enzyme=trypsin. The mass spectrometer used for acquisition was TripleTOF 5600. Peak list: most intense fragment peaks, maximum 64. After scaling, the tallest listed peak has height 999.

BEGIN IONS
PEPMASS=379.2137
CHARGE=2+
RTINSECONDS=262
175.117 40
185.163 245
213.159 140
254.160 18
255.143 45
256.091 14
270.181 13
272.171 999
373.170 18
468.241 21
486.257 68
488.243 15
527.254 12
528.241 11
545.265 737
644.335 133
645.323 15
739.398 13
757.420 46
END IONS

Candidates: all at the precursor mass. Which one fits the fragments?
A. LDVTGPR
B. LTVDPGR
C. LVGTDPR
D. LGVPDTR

C, which is LVGTDPR. Match counts for b and y ions: 4 for A, 2 for B, 8 for C and 4 for D.

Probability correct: 99%
Fragment annotation: y1 (175.117), a2 (185.163), b2 (213.159), y2-H2O (254.160), y2-NH3 (255.143), b3 (270.181), y2 (272.171), internal VGTD (373.170), b5-H2O (468.241), b5 (486.257), y4 (488.243), y5-H2O (527.254), y5-NH3 (528.241), y5 (545.265), y6 (644.335), precursor (757.420)